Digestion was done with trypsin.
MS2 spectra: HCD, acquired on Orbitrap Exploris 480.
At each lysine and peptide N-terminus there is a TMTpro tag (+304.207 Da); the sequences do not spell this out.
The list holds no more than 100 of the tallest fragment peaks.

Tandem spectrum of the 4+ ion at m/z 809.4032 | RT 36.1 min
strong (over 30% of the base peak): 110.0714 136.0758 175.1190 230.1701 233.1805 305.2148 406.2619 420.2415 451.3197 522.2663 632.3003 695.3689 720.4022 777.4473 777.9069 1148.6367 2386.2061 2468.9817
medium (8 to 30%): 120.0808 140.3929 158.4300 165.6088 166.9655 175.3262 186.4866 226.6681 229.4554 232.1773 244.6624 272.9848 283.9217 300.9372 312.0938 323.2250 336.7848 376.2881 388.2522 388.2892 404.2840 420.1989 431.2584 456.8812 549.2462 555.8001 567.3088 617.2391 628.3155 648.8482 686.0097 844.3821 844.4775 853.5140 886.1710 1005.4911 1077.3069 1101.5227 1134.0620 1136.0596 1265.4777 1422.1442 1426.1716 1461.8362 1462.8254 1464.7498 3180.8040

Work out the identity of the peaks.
{"120.0808": "immonium F", "136.0758": "immonium Y", "175.1190": "y1", "305.2148": "whole tag", "420.1989": "y3", "420.2415": "b1", "549.2462": "y4", "555.8001": "y6^2", "567.3088": "b2", "695.3689": "b3", "1005.4911": "b11^2", "1101.5227": "b6"}

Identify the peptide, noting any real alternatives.
DFQYNEEEM[Oxidation]KADKEEMNR
Probability: 99%
Next best: none

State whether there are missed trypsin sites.
Count: 2. Location: after K10 and K13.

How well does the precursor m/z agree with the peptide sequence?
m/z calculated: 809.4020. Resulting error: +1.4 ppm.

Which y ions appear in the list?
y1, y3, y4 and y6.